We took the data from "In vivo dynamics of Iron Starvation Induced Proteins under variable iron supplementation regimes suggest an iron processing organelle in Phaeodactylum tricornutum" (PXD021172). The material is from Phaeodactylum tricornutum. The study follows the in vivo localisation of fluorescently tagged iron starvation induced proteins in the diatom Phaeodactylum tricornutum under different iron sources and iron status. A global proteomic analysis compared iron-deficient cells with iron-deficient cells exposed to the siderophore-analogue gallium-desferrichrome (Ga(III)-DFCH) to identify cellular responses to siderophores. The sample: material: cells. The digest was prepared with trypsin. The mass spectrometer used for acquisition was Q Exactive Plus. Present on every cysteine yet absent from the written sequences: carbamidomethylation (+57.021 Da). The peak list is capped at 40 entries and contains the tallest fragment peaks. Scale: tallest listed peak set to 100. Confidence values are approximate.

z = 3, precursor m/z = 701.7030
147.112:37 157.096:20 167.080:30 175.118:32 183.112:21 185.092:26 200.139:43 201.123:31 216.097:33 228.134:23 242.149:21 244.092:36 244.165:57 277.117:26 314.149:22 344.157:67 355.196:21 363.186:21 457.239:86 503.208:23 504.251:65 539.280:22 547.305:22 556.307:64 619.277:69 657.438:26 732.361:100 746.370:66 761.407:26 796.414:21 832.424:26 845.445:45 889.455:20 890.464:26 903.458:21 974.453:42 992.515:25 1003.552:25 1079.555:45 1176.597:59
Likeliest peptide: QSLEVSIGLPSFLLDTNNR (prob. 90%)
PTMs: none
Calculated monoisotopic mass: 2102.1008 Da
Precursor error: -6.5 ppm
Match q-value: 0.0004
Protein: J domain-containing protein (PHATRDRAFT_27039, B7FXR6)
Location: 176-194
Species: Phaeodactylum tricornutum
Measured neutral mass: 2102.087 Da
Fragment matches: y1 175.118; b2 216.097; internal GLPS 355.196; y4 504.251; b5-H2O 539.280; y5 619.277; y6 732.361; b8-H2O 796.414; y7 845.445; y8 992.515; y9 1079.555; y10 1176.597